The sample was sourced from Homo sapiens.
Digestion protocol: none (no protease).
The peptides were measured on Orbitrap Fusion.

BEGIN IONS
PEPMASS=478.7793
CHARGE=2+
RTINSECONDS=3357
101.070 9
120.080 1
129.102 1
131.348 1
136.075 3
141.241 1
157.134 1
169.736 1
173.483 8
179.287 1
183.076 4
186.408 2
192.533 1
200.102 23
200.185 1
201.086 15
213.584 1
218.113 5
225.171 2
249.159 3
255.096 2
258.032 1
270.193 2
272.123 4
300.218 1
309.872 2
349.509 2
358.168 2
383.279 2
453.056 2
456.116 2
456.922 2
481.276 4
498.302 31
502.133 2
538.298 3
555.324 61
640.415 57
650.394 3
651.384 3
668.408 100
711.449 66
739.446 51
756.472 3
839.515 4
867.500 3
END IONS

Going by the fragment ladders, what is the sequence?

With m/z 478.7793 and charge 2+, the precursor has a neutral mass of 955.544 Da.

b-ion series, N-terminus onward, starting at 1.007 (a proton):
b2 270.193: +269.186 = possibly L/I + R
b3 383.279: +113.086 = L/I
b4 498.302: +115.023 = D
b5 555.324: +57.022 = G
b6 668.408: +113.084 = L/I
b7 739.446: +71.038 = A
b8 867.500: +128.054 = Q
Remaining mass between the last b ion and MH+ - H2O: 71.04 = A

That gives {269.186}LDGLAQA; these steps do not settle the rest. I and L are not distinguished.

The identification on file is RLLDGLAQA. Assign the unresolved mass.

- RL: calculated 269.185, observed 269.186
Total: 955.545 Da calculated, 955.544 Da from the precursor.

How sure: confident, 99%
Assignments: {"101.070": "immonium Q", "200.102": "y2-18", "201.086": "y2-17", "218.113": "y2", "270.193": "b2", "272.123": "y3-17", "383.279": "b3", "481.276": "b4-17", "498.302": "b4", "538.298": "b5-17", "555.324": "b5", "640.415": "a6", "650.394": "b6-18", "651.384": "b6-17", "668.408": "b6", "711.449": "a7", "739.446": "b7", "867.500": "b8"}